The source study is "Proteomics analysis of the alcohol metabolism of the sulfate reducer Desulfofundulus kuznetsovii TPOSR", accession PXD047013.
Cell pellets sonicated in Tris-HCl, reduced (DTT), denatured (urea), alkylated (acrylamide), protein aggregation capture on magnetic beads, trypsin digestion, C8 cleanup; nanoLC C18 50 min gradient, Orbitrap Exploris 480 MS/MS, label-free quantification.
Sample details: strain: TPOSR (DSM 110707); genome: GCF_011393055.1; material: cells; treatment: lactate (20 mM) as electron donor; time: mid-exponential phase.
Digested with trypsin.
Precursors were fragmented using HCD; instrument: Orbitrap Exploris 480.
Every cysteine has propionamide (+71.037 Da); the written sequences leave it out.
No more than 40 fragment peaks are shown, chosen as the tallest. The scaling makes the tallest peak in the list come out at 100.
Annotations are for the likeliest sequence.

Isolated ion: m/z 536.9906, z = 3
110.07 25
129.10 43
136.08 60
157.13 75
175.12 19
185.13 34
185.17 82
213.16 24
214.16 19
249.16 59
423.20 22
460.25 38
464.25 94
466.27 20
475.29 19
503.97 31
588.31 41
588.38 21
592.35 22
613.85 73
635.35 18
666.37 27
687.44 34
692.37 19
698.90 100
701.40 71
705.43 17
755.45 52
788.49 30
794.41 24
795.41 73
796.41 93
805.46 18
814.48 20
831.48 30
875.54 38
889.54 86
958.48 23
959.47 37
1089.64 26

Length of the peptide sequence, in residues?
The peptide is 15 residues long.

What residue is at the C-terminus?
Residue: lysine (K).

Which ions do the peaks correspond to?
698.90 = y13++, 464.25 = y4, 185.17 = a2, 613.85 = y11++, 136.08 = imm. Y, 755.45 = y14++, 129.10 = y1-H2O, 875.54 = y8, 503.97 = y14+++, 1089.64 = y10, 110.07 = imm. H, 213.16 = b2, 592.35 = y5, 423.20 = internal-GLHD, 466.27 = y13+++, 635.35 = b6, 705.43 = y6

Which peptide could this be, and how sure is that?
1. VLGLHDVGLLKPGYK (99%)